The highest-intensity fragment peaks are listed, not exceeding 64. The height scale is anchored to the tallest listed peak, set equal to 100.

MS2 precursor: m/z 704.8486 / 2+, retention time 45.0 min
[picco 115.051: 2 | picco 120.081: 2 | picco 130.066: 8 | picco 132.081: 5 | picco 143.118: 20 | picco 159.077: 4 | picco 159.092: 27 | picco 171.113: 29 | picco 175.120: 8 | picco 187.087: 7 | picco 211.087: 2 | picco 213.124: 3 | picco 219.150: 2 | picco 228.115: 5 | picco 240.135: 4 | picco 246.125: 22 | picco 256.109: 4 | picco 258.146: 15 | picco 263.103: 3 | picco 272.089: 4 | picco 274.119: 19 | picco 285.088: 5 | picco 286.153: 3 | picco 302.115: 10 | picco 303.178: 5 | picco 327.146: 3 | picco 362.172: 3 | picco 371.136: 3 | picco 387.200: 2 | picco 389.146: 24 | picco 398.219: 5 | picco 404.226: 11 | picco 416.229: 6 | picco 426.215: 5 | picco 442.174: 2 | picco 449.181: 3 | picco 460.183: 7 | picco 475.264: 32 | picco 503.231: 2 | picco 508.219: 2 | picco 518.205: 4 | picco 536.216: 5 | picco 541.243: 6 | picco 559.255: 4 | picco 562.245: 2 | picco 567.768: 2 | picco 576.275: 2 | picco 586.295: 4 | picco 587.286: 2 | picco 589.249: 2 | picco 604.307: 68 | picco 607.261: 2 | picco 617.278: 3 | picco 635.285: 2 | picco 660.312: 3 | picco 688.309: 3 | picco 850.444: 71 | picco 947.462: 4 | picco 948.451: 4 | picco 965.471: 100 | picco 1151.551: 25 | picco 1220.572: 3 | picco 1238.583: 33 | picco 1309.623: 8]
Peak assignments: y1+ +R at 175.120 | y2+ +Q at 303.178 | y3+ +T at 404.226 | y4+ +A at 475.264 | y5+ +E at 604.307 | y7+ +FV at 850.444 | y8+ +D at 965.471 | y9+ +W at 1151.551 | y9++ at 576.275 | y10+ +S at 1238.583 | y11+ +A at 1309.623 | b2+ +VA at 171.113 | b3+ +S at 258.146 | b5+ +WD at 559.255 | y2-NH3+ at 286.153 | y3-NH3+ at 387.200 | y5-H2O+ at 586.295 | y5-NH3+ at 587.286 | y8-H2O+ at 947.462 | y8-NH3+ at 948.451 | y9-NH3++ at 567.768 | y10-H2O+ at 1220.572 | b3-H2O+ at 240.135 | b4-H2O+ at 426.215 | b5-H2O+ at 541.243 | b6-H2O+ at 688.309 | a2+ at 143.118 | internal AS at 159.077 | internal SW-CO at 246.125 | internal SW-H2O at 256.109 | internal DF at 263.103 | internal SW at 274.119 | internal WD at 302.115 | internal DFV at 362.172 | internal SWD-H2O at 371.136 | internal SWD at 389.146 | internal WDF at 449.181 | internal ASWD at 460.183 | internal SWDF at 536.216 | imm. F at 120.081 | imm. W at 159.092
First choice: VASWDFVEATQR 0.99
PTMs: none
Chemical formula: C63H93N17O20
Calculated monoisotopic mass: 1407.6783 Da
Precursor error: +3.1 ppm
Intensity explained: 89%
Protein: Mediator of RNA polymerase II transcription subunit 13 (MED13, Q9UHV7)
Position in protein: 410-421
Organism: Homo sapiens
Measured neutral mass: 1407.683 Da
Stretches of unproven order: F6-V7

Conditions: The sample comes from Homo sapiens. The enzyme used for digestion was trypsin. Precursor fragmentation: HCD.